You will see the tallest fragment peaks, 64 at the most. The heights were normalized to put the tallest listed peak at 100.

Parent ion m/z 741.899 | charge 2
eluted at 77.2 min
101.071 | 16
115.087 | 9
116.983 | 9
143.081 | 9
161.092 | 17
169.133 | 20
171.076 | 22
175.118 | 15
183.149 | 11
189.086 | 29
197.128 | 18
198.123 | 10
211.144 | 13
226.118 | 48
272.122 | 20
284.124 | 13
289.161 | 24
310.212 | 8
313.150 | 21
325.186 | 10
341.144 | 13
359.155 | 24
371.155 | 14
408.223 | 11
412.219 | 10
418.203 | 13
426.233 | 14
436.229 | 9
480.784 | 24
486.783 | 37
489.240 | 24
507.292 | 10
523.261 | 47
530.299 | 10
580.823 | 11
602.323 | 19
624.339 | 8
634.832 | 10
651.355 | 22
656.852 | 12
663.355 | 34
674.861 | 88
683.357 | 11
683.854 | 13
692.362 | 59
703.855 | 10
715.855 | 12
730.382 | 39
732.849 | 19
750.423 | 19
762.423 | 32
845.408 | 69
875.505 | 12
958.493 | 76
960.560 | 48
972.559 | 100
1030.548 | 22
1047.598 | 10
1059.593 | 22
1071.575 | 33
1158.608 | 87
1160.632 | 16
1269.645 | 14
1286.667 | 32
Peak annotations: 175.118 y1 | 289.161 y3 | 418.203 y4 | 489.240 y5 | 602.323 y6 | 730.382 y7 | 845.408 y8 | 958.493 y9 | 1071.575 y10 | 1158.608 y11 | 1286.667 y12 | 692.362 y13++ | 197.128 b2 | 325.186 b3 | 412.219 b4 | 1269.645 y12-NH3 | 634.832 y12-H2O++ | 683.357 y13-H2O++ | 683.854 y13-NH3++ | 507.292 b5-H2O | 169.133 a2 | 313.150 internal PQS | 426.233 internal PQSL | 101.071 imm. Q
Peptide candidates:
- VPQSLLDQLAEGGR: firm
Chemical formula: C63H107N19O22 | Explained intensity: 42% | Bond coverage: 12 of 13 | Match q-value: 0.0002 | Order not fixed by the main ion series: none

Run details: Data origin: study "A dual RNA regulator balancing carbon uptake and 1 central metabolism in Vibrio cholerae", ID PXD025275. The sample originates from Vibrio cholerae O1 biovar El Tor str. N16961. Co-immunoprecipitation proteomics to identify proteins binding the small protein VcdP in Vibrio cholerae. Wild-type cells carrying an empty vector control or a SPA-tagged VcdP over-expression plasmid were pulled down with anti-FLAG antibody, in three replicates each. Conditions of this sample: material: cell lysate immunoprecipitate; genotype: wild type with SPA-tagged vcdP over-expression plasmid; treatment: anti-FLAG pull-down; medium: LB; time: mid-log phase. Digestion of the proteins employed trypsin. MS instrument: Q Exactive Plus | fragmentation: HCD.